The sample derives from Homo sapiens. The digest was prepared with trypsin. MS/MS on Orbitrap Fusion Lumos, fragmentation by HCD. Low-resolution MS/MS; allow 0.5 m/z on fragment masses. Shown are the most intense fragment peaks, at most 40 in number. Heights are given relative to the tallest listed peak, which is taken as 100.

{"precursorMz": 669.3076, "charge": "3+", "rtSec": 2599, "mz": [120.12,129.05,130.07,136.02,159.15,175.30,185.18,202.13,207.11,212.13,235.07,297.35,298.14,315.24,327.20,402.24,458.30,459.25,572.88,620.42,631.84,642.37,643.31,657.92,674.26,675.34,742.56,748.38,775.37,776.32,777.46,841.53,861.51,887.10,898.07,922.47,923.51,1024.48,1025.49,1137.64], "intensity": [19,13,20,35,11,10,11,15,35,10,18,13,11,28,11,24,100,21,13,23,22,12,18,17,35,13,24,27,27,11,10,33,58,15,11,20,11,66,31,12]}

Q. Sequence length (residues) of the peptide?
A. The peptide is 18 residues long.

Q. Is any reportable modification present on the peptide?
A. No reportable modification.

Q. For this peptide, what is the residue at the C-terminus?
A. R = arginine.

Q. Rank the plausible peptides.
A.
1) NPDADKGPWCFTTDPSVR | very high, 99%

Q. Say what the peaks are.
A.
120.12  imm F
159.15  imm W
212.13  b2+
327.20  b3+
458.30  y4+
459.25  y4+ isotope
657.92  b12-H2O++
674.26  y6+
675.34  y6+ isotope
775.37  y7+
776.32  y7+ isotope
898.07  y16++
922.47  y8+
923.51  y8+ isotope

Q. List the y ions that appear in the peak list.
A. y4, y6, y7, y8 and y16.

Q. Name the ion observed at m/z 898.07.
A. Ion y16++ is the peak at m/z 898.07: the last 16 residues (DADKGPWCFTTDPSVR), charge 2+.